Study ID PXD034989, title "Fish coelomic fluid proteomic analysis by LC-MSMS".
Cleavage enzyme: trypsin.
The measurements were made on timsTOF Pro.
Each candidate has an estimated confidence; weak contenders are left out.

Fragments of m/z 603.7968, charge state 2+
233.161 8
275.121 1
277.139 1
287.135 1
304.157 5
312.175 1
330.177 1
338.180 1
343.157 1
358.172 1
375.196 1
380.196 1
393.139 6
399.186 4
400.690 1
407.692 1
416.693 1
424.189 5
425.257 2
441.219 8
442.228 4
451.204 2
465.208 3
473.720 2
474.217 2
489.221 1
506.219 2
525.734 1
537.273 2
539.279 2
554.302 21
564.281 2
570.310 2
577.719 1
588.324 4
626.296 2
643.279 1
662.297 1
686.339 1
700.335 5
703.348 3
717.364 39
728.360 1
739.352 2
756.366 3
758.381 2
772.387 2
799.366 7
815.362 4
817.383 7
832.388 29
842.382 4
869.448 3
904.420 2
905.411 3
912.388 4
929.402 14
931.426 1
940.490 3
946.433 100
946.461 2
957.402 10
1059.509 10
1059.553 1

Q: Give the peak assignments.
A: {"y2": 304.157, "y3": 441.219, "y4": 554.302, "y5": 717.364, "y6": 832.388, "y6^2+": 416.693, "y7": 946.433, "y7^2+": 473.720, "y8": 1059.509, "b3": 375.196, "y2-NH3": 287.135, "y3-NH3": 424.189, "y4-NH3": 537.273, "y5-NH3": 700.335, "y6-NH3": 815.362, "y6-H2O^2+": 407.692, "y7-NH3": 929.402, "y7-NH3^2+": 465.208, "b3-NH3": 358.172, "a2": 233.161, "int(IND)": 343.157, "int(NDY)": 393.139, "int(INDY)": 506.219, "int(YIHR)": 570.310}

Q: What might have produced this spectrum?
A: FINDYIHRE - high, 99%

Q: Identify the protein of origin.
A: Peptidase S1 domain-containing protein (LOC116063306, A0A8C9Z2W3, Sander lucioperca), residues 302 to 310.

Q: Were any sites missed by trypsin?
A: 1, namely after R8.

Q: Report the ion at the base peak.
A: The signal at m/z 946.433 corresponds to y7, namely the last 7 residues (NDYIHRE), charge 1+.